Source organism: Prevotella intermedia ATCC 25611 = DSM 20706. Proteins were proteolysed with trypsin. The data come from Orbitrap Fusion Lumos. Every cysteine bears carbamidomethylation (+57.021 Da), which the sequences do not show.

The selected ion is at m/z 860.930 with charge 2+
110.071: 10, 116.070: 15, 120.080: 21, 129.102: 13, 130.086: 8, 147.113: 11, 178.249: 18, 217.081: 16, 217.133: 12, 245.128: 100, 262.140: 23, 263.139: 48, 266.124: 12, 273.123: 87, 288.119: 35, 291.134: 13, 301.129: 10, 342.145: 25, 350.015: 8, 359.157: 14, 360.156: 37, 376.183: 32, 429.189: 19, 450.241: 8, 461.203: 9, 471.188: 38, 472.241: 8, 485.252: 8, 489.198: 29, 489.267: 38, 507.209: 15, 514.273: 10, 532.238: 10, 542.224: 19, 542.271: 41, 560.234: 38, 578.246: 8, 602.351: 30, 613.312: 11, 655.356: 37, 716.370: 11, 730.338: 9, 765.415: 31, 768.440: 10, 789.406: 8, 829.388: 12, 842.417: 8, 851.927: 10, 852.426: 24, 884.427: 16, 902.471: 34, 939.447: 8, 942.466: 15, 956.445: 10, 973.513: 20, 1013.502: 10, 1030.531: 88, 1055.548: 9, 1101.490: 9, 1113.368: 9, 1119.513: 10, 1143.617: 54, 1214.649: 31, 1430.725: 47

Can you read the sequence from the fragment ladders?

From precursor m/z 860.930 and charge 2+, the neutral mass comes to 1719.845 Da.

y series, read from the C-terminus, beginning at water plus a proton (19.018):
y1 147.113: +128.095 = K
y2 262.140: +115.027 = D
y3 376.183: +114.043 = N
y4 489.267: +113.084 = L/I
y5 602.351: +113.084 = L/I
y6 765.415: +163.064 = Y
y7 902.471: +137.056 = H
y8 973.513: +71.042 = A
y9 1030.531: +57.018 = G
y10 1143.617: +113.086 = L/I
y11 1214.649: +71.032 = A
y13 1430.725: +216.076 = possibly D + T, or E + S (order not shown)
Subtracting the last y ion from MH+: 290.13 = residues left unassigned

Stepping through the b ions from the N-terminus, beginning from a proton (1.007):
b? 291.134: +290.127 = residues left unassigned
b? 507.209: +216.075 = possibly D + T, or E + S (order not shown)
b? 578.246: +71.037 = A
b? 956.445: +378.199 = residues left unassigned
b? 1119.513: +163.068 = Y

The steps fix [290.127 Da][216.075 Da]ALGAHYLLNDK, where a mass stands for residues that they leave open. Read L as L or I.

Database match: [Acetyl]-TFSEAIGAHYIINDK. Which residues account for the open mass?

290.127: [Acetyl]-TF, 290.127 by calculation
216.075: SE, 216.075 by calculation
Calculated mass 1719.847 Da; observed 1719.845 Da.

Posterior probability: 85%
Annotation:
y9 1030.53
b2-18 273.12
y10 1143.62
a2 263.14
y13 1430.73
y4 489.27
b5-18 560.23
b3-18 360.16
int(SEA) 288.12
y7 902.47
y3 376.18
y6 765.42
y11 1214.65
y5 602.35
b4-18 489.20
y2 262.14
F immonium 120.08
y8 973.51
int(GAHY) 429.19
int(SE) 217.08
a1 116.07
b4 507.21
y3-17 359.16
b2 291.13
y1-18 129.10
int(GAH) 266.12
y1 147.11
b10 1119.51
H immonium 110.07
int(HY) 301.13
b9 956.45
precursor-18^2 851.93
y9-17 1013.50
b10-18 1101.49
b7-18 730.34
y14^2 789.41
int(AHYI) 485.25
y1-17 130.09
b5 578.25
y4-17 472.24